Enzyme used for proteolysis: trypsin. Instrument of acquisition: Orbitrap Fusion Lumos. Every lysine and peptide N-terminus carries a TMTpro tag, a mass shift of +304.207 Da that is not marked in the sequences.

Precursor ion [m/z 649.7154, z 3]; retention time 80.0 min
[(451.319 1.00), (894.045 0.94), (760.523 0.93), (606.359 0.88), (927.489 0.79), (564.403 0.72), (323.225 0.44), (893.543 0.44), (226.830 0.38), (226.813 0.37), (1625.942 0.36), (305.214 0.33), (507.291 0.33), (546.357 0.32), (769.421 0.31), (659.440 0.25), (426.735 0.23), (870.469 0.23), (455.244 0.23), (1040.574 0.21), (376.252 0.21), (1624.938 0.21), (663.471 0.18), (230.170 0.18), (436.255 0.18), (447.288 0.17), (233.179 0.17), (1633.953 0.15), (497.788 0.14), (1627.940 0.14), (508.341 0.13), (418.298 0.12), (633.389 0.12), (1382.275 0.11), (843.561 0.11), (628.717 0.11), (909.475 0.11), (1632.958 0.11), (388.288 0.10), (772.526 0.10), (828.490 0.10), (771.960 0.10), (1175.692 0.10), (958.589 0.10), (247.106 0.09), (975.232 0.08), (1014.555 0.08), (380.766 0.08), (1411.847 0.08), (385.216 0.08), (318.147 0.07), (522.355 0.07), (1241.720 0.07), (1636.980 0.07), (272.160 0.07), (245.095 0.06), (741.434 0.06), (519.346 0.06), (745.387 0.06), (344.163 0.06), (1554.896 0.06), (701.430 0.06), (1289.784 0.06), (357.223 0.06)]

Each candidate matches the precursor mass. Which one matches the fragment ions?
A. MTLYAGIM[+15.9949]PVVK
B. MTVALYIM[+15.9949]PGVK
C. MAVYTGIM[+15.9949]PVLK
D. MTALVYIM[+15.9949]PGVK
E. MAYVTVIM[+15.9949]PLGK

Option C: MAVYTGIM[+15.9949]PVLK.

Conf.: 0.99
Labelled peaks:
m/z 245.095: internal M[+15.9949]P
m/z 272.160: internal TGI
m/z 305.214: tag ion
m/z 318.147: internal GIM[+15.9949]
m/z 344.163: internal M[+15.9949]PV
m/z 380.766: y4++
m/z 436.255: b1
m/z 451.319: y1
m/z 507.291: b2
m/z 564.403: y2
m/z 606.359: b3
m/z 663.471: y3
m/z 760.523: y4
m/z 769.421: b4
m/z 843.561: y5-CH4SO
m/z 870.469: b5
m/z 909.475: b6-H2O
m/z 927.489: b6
m/z 1040.574: b7